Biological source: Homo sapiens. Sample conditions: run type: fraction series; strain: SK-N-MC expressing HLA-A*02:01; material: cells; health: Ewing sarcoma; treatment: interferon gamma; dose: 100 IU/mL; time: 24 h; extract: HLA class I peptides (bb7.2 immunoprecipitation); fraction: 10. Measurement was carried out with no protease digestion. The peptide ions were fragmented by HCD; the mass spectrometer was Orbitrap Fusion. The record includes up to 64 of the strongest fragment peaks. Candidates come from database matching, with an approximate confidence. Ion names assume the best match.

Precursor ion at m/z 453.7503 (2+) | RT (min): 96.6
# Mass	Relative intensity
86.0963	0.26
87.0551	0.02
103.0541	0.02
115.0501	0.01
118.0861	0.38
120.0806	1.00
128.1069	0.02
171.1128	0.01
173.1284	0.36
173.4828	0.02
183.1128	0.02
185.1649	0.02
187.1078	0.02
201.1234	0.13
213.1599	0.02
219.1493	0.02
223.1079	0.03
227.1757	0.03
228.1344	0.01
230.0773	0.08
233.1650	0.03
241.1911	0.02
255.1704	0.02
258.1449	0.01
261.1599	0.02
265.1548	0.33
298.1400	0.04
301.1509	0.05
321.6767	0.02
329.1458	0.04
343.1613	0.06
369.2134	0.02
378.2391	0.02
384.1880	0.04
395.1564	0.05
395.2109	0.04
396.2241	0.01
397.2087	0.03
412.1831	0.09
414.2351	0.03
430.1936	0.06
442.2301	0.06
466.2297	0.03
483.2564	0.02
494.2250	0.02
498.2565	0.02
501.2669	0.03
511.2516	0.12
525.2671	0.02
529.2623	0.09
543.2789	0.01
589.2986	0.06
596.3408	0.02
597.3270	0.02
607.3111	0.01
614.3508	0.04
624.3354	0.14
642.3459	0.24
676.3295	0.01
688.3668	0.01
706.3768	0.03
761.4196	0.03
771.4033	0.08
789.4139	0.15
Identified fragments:
118.0861	y1 +V
265.1548	y2 +F
378.2391	y3 +L
706.3768	y7
201.1234	b2 +SL
258.1449	b3 +G
430.1936	b5 +GD
529.2623	b6 +V
642.3459	b7 +L
789.4139	b8 +F
688.3668	y7-18
183.1128	b2-18
412.1831	b5-18
511.2516	b6-18
624.3354	b7-18
771.4033	b8-18
173.1284	a2
501.2669	a6
614.3508	a7
761.4196	a8
87.0551	internal GG-28
115.0501	internal GG
171.1128	internal LG
185.1649	internal VL-28
213.1599	internal VL
228.1344	internal LGG
230.0773	internal GGD
233.1650	internal LF-28
261.1599	internal LF
329.1458	internal GGDV
343.1613	internal LGGD
86.0963	Imm-L/I
120.0806	Imm-F
Top candidate: SLGGDVLFV (confidence 0.99)
Mods: none
Formula: C42H67N9O13
Monoisotopic mass: 905.4858 Da
Precursor mass error: +0.2 ppm
Bonds covered: 6 of 8
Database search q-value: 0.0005
Taxon: Homo sapiens
Residues the ladder does not order: S1-L2, G4-D5